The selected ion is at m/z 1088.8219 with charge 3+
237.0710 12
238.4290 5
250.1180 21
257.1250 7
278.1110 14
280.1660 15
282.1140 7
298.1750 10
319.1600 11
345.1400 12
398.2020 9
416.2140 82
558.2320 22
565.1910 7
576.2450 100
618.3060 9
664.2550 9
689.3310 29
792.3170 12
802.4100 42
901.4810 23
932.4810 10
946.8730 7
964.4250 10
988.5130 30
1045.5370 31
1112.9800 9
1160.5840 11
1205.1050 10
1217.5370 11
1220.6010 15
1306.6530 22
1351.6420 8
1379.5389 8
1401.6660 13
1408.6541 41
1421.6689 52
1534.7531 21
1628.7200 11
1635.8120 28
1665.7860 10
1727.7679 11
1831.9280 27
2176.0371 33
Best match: NYDGDVQSDSVAQGYGSLGMMTSVLIC[Carbamidomethyl]PDGK - high
Modifications: carbamidomethylation on C27 | Calculated monoisotopic mass: 3263.4421 Da | Precursor mass error: +0.5 ppm | Order taken from the database: N1-Y2, D3-D5, S8-Y15, G16-L18, M21-T22, D29-K31
Fragment annotation:
250.1180  a2
257.1250  internal-AQG
278.1110  b2
319.1600  y3
398.2020  y4-H2O
416.2140  y4
558.2320  y5-H2O
565.1910  b5
576.2450  y5
664.2550  b6
689.3310  y6
792.3170  b7
802.4100  y7
901.4810  y8
988.5130  y9
1220.6010  y11
1351.6420  y12
1408.6541  y13
1665.7860  y16

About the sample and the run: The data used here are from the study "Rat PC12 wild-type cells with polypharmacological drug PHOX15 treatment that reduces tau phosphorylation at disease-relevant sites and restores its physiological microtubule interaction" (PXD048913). Sample organism: Rattus norvegicus. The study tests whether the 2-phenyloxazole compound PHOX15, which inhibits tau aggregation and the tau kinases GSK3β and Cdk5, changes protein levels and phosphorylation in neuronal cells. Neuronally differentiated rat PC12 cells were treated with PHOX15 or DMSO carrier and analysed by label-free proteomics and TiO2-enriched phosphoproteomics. NGF-differentiated PC12 cells were lysed in 8 M urea, reduced, alkylated and digested with trypsin/Lys-C; phosphopeptides were enriched with TiO2. Nano-LC on a PepMap C18 column, 180 min gradient, Q Exactive, label-free quantification. The proteins underwent trypsin digestion. The data come from Q Exactive.